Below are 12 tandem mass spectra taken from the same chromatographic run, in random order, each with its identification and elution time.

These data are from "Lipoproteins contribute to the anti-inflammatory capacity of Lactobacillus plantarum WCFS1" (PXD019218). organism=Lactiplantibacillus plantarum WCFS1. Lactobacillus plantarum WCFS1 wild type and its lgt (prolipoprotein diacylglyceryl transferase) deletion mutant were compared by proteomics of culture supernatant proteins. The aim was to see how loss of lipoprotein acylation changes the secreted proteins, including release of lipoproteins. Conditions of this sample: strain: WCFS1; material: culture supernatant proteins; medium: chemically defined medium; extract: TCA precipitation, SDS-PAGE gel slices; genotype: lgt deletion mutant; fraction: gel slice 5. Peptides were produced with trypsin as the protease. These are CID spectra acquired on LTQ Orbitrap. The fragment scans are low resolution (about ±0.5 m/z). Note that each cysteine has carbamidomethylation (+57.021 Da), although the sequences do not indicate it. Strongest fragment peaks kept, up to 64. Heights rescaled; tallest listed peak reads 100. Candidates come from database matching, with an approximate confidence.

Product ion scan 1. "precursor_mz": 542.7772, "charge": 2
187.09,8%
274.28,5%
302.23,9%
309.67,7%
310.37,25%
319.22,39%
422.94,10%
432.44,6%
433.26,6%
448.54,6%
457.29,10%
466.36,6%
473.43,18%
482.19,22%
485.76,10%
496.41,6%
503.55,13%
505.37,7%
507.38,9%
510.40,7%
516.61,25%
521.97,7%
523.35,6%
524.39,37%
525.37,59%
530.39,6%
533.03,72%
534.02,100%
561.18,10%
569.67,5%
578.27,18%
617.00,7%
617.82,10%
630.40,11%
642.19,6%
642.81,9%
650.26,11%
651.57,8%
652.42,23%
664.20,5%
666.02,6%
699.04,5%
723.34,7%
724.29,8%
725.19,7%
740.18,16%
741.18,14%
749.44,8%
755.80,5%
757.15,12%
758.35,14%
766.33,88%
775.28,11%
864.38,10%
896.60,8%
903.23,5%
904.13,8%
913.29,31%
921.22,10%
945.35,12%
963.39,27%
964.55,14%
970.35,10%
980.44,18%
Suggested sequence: NGFNQTLYK
Confidence: high
Fragment assignments: b3-NH3 = 302.23; y2 = 310.37; b3 = 319.22; b4 = 433.26; y7 2+ = 457.29; y8 2+ = 485.76; y4-NH3 = 507.38; y4 = 524.39; p-H2O 2+ = 534.02; b5 = 561.18; y5 = 652.42; y6-NH3 = 749.44; b7-NH3 = 758.35; y6 = 766.33; b7 = 775.28; y7 = 913.29; y8 = 970.35
RT: 21.4 min

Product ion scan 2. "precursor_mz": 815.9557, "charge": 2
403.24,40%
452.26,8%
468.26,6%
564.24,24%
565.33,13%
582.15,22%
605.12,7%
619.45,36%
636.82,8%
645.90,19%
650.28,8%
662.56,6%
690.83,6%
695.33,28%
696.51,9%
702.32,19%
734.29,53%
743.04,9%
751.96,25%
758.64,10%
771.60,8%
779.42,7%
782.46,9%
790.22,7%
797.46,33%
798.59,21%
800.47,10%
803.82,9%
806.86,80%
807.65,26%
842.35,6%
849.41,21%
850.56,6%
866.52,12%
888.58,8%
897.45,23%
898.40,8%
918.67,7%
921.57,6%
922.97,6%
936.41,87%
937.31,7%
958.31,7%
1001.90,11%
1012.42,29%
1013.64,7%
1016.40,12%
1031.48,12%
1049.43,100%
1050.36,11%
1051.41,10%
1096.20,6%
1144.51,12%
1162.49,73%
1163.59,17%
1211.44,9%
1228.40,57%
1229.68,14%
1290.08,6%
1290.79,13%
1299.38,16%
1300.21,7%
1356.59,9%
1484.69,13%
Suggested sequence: LNIKLLSDDTDAGKK
Confidence: high
Fragment assignments: y4 = 403.24; b4-NH3 = 452.26; b5-H2O = 564.24; b5 or y11 2+ = 582.15; y6 = 619.45; y12-H2O 2+ = 636.82; y12 2+ = 645.90; b12 2+ = 650.28; b6 = 695.33; b6 isotope = 696.51; y13 2+ = 702.32; y7 = 734.29; b14 2+ = 743.04; b7 = 782.46; p-H2O 2+ = 806.86; y8 = 849.41; y8 isotope = 850.56; b8 = 897.45; b8 isotope = 898.40; y9 = 936.41; y9 isotope = 937.31; b9 = 1012.42; y10-H2O = 1031.48; y10 = 1049.43; y10 isotope = 1050.36; y11-H2O = 1144.51; y11 = 1162.49; y11 isotope = 1163.59; b11-NH3 = 1211.44; b11 = 1228.40; y12 = 1290.79; b12 = 1299.38; b12 isotope = 1300.21; b13 = 1356.59; b14 = 1484.69
RT: 25.6 min

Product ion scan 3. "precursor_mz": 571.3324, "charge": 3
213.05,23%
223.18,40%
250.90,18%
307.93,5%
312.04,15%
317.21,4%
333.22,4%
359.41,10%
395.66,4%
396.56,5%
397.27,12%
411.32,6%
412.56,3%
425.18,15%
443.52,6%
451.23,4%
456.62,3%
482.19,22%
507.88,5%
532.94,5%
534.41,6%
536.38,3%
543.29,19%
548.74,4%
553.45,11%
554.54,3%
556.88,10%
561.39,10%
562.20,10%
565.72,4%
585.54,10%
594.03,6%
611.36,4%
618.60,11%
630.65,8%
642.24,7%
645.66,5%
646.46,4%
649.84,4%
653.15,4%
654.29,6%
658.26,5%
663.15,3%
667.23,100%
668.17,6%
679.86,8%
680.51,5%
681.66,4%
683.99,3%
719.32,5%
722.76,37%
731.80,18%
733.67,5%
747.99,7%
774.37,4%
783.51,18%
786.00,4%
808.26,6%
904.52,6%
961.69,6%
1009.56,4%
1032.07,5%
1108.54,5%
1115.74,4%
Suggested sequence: SYEPKVTVQHILVAK
Confidence: high
Fragment assignments: a2 = 223.18; b2 = 250.90; y3 = 317.21; y5 = 543.29; b10 2+ = 585.54; y11 2+ = 618.60; y12 2+ = 667.23; y13-H2O 2+ or y13-NH3 2+ = 722.76; y13 2+ = 731.80; b13 2+ = 747.99; b14 2+ = 783.51; y7 = 808.26; b8 = 904.52
RT: 24.7 min

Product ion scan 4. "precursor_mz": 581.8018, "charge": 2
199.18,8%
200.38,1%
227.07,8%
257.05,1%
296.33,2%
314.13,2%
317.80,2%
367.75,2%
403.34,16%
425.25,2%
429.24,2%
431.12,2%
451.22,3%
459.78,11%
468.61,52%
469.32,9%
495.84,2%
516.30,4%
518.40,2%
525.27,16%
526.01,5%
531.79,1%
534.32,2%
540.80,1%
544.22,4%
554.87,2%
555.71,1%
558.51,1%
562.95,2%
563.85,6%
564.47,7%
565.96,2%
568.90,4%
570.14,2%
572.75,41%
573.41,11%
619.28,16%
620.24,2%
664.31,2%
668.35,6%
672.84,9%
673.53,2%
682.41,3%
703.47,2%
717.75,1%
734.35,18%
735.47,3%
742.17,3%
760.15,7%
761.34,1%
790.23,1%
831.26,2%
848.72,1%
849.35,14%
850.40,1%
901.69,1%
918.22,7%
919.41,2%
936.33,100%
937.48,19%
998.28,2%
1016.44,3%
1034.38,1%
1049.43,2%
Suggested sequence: LLSDDTDAGKK
Confidence: high
Fragment assignments: a2 = 199.18; b2 = 227.07; y4 = 403.34; b4 = 429.24; y9-H2O 2+ = 459.78; y9 2+ = 468.61; y10 2+ = 525.27; b5 = 544.22; p-H2O 2+ = 572.75; y6 = 619.28; y6 isotope = 620.24; y7 = 734.35; y7 isotope = 735.47; b7-H2O = 742.17; b7 = 760.15; b7 isotope = 761.34; y8 = 849.35; y8 isotope = 850.40; y9 = 936.33; y9 isotope = 937.48; b10 = 1016.44; y10 = 1049.43
RT: 10.1 min

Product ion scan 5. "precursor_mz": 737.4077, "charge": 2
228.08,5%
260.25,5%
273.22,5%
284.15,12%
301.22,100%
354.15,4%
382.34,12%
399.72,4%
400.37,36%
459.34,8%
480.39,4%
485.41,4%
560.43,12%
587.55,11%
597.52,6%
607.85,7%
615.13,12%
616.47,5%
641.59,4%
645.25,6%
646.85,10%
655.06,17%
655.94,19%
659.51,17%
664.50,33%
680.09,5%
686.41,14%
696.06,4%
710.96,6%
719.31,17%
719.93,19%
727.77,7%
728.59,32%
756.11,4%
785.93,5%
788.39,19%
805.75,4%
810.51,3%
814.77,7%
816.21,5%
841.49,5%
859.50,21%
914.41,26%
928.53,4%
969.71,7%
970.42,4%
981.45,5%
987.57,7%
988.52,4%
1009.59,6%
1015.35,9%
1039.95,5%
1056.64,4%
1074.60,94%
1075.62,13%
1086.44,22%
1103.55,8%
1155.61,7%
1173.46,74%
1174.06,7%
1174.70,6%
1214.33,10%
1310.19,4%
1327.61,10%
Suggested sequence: YHVSQAEVTAKLK
Confidence: high
Fragment assignments: y2 = 260.25; a2 = 273.22; b2 = 301.22; b3-H2O = 382.34; b3 = 400.37; y4 = 459.34; y5 = 560.43; y11 2+ = 587.55; b5 = 615.13; y12-H2O 2+ = 646.85; y12 2+ = 655.94; y6 = 659.51; b12 2+ = 664.50; b6 = 686.41; p-H2O 2+ = 728.59; y7 = 788.39; y8-H2O = 841.49; y8 = 859.50; b8 = 914.41; b9 = 1015.35; y10-H2O = 1056.64; y10 = 1074.60; y10 isotope = 1075.62; b10 = 1086.44; y11-H2O = 1155.61; y11 = 1173.46; b12 = 1327.61
RT: 17.6 min

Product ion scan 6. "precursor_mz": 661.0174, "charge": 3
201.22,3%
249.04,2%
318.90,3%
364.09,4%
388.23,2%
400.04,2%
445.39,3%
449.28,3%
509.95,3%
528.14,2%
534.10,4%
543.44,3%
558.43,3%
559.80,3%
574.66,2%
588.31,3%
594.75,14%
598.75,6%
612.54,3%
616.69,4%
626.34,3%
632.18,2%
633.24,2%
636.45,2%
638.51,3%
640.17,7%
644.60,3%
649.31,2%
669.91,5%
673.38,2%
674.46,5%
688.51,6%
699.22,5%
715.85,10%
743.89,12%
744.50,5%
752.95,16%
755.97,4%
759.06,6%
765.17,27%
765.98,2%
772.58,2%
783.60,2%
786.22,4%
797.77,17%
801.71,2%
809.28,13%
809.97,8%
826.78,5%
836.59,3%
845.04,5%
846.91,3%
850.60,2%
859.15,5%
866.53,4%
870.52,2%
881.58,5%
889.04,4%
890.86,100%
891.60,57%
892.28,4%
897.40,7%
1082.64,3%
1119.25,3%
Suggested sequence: TVYLEEKGM[+15.9949]QLDLGGIAK
Confidence: high
Fragment assignments: b3 = 364.09; y4 = 388.23; y5 = 445.39; y6 = 558.43; y11 2+ = 559.80; y16 3+ = 594.75; y7 = 673.38; y13 2+ = 688.51; y14-H2O 2+ = 743.89; y14 2+ = 752.95; b14 2+ = 797.77; y15 2+ = 809.28; y16 2+ = 890.86
RT: 30.7 min

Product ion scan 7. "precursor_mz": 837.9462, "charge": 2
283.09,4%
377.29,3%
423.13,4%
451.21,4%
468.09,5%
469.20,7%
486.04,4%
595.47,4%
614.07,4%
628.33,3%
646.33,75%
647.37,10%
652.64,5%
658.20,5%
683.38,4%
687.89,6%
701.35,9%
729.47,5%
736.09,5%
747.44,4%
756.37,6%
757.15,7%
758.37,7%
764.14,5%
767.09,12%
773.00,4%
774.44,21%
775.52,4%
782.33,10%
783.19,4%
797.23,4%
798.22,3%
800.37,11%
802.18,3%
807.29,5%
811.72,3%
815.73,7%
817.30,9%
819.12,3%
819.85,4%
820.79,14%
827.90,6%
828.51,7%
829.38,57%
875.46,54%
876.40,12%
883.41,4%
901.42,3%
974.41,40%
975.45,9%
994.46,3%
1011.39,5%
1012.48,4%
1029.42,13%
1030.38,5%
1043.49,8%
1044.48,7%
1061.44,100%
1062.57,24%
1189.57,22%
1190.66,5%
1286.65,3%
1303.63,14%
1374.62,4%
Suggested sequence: AASAANKSVTQPTATTR
Confidence: high
Fragment assignments: b4-H2O = 283.09; y3 = 377.29; b6-H2O = 468.09; b6-NH3 = 469.20; b6 = 486.04; y11 2+ = 595.47; y6-H2O = 628.33; y6 = 646.33; y6 isotope = 647.37; b8-H2O = 683.38; y13 2+ = 687.89; b8 = 701.35; y7-H2O = 756.37; y15 2+ = 767.09; y7 = 774.44; y7 isotope = 775.52; b9-H2O = 782.33; b9-H2O isotope = 783.19; b9 = 800.37; y8 = 875.46; y8 isotope = 876.40; b10-H2O = 883.41; b10 = 901.42; y9 = 974.41; y9 isotope = 975.45; b11-H2O = 1011.39; b11 = 1029.42; b11 isotope = 1030.38; y10-H2O = 1043.49; y10 = 1061.44; y10 isotope = 1062.57; y11 = 1189.57; y11 isotope = 1190.66; y12-NH3 = 1286.65; y12 = 1303.63; y13 = 1374.62
RT: 8.8 min

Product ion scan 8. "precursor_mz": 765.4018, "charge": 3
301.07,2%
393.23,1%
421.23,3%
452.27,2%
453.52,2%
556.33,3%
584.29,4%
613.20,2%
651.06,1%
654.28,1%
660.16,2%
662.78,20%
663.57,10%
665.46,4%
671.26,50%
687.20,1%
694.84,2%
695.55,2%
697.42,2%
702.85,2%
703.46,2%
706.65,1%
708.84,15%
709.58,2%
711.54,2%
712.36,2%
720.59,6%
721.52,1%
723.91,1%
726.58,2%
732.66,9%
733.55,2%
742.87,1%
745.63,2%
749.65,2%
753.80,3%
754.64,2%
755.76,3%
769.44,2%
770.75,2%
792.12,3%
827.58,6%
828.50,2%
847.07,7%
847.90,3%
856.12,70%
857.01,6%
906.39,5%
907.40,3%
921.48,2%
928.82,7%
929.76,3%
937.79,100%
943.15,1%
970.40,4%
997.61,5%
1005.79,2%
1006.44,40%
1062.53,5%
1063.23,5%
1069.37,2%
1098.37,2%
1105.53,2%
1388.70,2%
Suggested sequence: VAIHYGLTDRVYHGFLYNR
Confidence: high
Fragment assignments: b4 = 421.23; a5 = 556.33; b5 = 584.29; y10 2+ = 662.78; y16 3+ = 671.26; y17 3+ = 708.84; y5 = 712.36; y11 2+ = 720.59; y18 3+ = 732.66; y12 2+ = 770.75; b14 2+ = 792.12; y14-H2O 2+ = 847.07; y14 2+ = 856.12; y7 = 906.39; y7 isotope = 907.40; y15 2+ = 937.79; b9 = 970.40; y16 2+ = 1006.44; y17 2+ = 1062.53; b12 = 1388.70
RT: 31.7 min

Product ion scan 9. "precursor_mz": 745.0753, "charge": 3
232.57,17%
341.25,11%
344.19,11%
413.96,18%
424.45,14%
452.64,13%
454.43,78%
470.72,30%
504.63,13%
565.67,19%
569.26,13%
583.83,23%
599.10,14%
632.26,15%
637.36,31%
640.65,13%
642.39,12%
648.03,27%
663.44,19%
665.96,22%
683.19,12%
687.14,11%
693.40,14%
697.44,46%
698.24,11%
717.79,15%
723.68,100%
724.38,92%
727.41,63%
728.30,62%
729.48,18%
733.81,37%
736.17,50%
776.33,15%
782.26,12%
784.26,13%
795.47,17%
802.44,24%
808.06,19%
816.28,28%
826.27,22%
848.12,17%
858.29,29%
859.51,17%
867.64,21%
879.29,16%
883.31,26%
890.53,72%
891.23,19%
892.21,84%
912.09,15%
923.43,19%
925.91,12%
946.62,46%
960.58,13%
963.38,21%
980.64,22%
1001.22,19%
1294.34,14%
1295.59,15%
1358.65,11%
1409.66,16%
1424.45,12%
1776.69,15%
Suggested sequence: [-17.0265]-QVLQQM[+15.9949]ILNKVLEKDYGSK
Confidence: high
Fragment assignments: y7 2+ = 413.96; y4 = 454.43; y8 2+ = 470.72; y5 = 569.26; y10 2+ = 583.83; y16 3+ = 637.36; b11 2+ = 648.03; y6 = 697.44; b6 = 727.41; y7 = 826.27; b15 2+ = 890.53; y16-H2O 2+ = 946.62
RT: 40.4 min

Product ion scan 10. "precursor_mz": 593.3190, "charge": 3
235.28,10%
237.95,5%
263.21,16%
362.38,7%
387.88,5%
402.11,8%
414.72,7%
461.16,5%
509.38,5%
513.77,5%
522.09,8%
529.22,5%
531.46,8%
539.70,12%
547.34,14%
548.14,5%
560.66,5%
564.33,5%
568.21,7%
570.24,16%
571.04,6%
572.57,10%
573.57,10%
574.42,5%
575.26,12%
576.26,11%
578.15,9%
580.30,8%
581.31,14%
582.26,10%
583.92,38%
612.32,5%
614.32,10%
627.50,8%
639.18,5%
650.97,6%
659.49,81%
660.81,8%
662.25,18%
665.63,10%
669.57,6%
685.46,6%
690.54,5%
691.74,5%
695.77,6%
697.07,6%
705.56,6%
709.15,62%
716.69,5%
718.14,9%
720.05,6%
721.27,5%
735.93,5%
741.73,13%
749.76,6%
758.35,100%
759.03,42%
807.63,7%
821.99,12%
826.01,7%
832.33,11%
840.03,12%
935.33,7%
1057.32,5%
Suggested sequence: VYVVPGNHDLNNPIAR
Confidence: high
Fragment assignments: a2 = 235.28; b2 = 263.21; b3 = 362.38; b4 = 461.16; y5 = 570.24; y12 2+ = 659.49; b12 2+ = 662.25; y13 2+ = 709.15; y14 2+ = 758.35; y15 2+ = 840.03
RT: 25.1 min

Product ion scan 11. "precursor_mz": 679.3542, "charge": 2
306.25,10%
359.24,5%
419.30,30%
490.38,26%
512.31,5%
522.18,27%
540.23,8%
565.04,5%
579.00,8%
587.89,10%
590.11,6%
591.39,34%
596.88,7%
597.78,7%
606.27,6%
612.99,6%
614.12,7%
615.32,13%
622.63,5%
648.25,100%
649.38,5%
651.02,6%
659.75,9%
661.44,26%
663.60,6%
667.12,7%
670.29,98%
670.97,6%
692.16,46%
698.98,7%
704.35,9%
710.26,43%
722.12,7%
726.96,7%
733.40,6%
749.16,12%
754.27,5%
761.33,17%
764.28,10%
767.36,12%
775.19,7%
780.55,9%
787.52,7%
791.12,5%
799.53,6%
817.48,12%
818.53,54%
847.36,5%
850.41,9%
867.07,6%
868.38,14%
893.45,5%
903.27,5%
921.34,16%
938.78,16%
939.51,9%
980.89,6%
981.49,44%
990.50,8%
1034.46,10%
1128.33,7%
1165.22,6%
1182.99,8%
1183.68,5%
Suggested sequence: GATFYGIGTALMR
Confidence: high
Fragment assignments: y2 = 306.25; b4-H2O = 359.24; y3 = 419.30; y4 = 490.38; a5 = 512.31; b5-H2O = 522.18; b5 = 540.23; y5 = 591.39; y11 2+ = 615.32; y6 = 648.25; y6 isotope = 649.38; y12 2+ = 651.02; p-H2O 2+ = 670.29; b7 = 710.26; y7 = 761.33; b8 = 767.36; y8 = 818.53; b9-H2O = 850.41; b9 = 868.38; b10-H2O = 921.34; b10 = 939.51; y9 = 981.49; b11-H2O = 1034.46; b12 = 1183.68
RT: 40.6 min

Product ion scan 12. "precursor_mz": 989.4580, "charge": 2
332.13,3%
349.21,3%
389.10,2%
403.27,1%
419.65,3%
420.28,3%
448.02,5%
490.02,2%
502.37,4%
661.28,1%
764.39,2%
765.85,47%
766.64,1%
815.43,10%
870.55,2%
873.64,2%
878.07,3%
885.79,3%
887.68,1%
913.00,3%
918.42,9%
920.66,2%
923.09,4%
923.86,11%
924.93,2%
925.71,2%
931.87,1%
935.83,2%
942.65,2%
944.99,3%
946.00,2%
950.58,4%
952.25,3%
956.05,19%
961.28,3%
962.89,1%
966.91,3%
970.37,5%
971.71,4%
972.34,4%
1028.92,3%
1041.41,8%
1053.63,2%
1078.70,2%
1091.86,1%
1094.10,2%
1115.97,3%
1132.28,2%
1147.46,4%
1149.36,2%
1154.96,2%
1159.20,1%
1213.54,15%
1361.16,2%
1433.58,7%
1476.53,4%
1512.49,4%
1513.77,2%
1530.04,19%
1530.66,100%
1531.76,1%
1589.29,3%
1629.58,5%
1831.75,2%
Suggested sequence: YGQVPGYGDYNFDIGGQK
Confidence: high
Fragment assignments: b3 = 349.21; y4 = 389.10; a4 = 420.28; b4 = 448.02; y5 = 502.37; y7 = 764.39; y14 2+ = 765.85; y15 2+ = 815.43; y9 = 1041.41; y11 = 1213.54; y13 = 1433.58; b13 = 1476.53; y14-H2O = 1512.49; y14 = 1530.66; y14 isotope = 1531.76; b17 = 1831.75
RT: 33.8 min